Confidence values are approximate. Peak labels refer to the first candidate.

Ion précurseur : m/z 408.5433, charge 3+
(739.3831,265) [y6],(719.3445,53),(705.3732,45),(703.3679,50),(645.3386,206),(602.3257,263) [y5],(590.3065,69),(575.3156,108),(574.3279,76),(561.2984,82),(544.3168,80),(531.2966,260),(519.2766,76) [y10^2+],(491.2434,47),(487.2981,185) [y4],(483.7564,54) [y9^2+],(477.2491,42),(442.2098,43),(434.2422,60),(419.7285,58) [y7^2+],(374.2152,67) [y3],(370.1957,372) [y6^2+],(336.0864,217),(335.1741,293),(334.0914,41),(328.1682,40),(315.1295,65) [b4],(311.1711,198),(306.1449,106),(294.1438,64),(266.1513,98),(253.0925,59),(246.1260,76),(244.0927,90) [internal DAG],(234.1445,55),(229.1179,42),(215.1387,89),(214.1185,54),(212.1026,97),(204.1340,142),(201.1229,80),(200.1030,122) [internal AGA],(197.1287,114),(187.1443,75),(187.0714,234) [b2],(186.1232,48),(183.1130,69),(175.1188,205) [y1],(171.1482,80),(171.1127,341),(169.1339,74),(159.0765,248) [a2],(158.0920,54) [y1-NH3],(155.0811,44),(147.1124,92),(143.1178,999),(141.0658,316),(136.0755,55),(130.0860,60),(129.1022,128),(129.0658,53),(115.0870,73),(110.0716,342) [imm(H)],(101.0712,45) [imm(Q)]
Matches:
1) ADAGAVHDLQAR (very strong)
Mods: none
Chemical formula: C50H82N18O18
Calculated mass: 1222.6054 Da
Share of listed intensity explained: 33%
Cleavages seen: 9 of 11
Measured neutral mass: 1222.608 Da

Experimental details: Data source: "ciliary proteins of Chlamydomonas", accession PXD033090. Organism(s): Chlamydomonas reinhardtii. Sample conditions: strain: 21gr (CC-1690, mt+); genotype: wild type; material: cilia. Protease used: trypsin. Tandem mass spectra were obtained on Q Exactive HF by means of HCD fragmentation.